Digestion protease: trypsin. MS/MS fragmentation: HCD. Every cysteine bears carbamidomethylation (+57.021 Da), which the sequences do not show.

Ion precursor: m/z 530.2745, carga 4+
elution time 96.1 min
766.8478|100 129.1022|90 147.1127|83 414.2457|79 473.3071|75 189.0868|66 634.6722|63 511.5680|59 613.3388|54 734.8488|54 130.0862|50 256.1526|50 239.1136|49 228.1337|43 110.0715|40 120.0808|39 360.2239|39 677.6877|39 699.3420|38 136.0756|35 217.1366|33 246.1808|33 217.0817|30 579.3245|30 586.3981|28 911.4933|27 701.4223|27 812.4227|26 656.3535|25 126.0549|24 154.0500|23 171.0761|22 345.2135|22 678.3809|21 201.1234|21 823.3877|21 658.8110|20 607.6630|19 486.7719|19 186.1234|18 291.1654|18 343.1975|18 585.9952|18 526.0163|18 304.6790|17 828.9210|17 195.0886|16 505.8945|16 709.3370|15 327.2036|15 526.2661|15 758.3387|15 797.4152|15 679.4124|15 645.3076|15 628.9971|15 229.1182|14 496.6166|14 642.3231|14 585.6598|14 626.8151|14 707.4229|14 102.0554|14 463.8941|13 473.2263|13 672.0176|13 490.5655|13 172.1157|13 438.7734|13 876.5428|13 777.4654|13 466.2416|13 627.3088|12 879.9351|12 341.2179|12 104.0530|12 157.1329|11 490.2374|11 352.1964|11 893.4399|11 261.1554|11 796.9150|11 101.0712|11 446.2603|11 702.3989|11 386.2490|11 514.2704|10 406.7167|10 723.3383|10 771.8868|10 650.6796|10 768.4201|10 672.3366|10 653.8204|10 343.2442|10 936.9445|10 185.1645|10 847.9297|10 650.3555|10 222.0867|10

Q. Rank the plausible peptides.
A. SEM[Oxidation]ARHLREYQDLLNVK
Confidence: 0.99
Alternatives: none

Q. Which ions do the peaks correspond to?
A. immonium Q at 101.0712, immonium E at 102.0554, immonium M at 104.0530, immonium H at 110.0715, y1-H2O at 129.1022, y1-NH3 at 130.0862, immonium Y at 136.0756, y1 at 147.1127, a2 at 189.0868, b2 at 217.0817, y2 at 246.1808, int LNV at 327.2036, int LLN at 341.2179, y3-NH3 at 343.1975, y3 at 360.2239, b11 3+ at 473.2263, y4 at 473.3071, b12 3+ at 511.5680, prec-NH3 4+ at 526.0163, prec-NH3 4+ M+1 at 526.2661, y14 3+ at 585.6598, y14 3+ M+1 at 585.9952, y5 at 586.3981, y15 3+ at 634.6722, b10 2+ at 645.3076, y16 3+ at 677.6877, y6 at 701.4223, b11 2+ at 709.3370, b12-NH3 2+ at 758.3387, b12 2+ at 766.8478, b13 2+ at 823.3877, b14 2+ at 879.9351

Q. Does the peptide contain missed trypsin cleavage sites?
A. The count is 2, after R5 and R8.

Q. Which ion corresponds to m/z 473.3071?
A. m/z 473.3071 is identified as y4, representing the last 4 residues (LNVK), charge 1+.

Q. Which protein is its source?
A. Alpha-internexin (INA, Q16352), residues 370 to 386.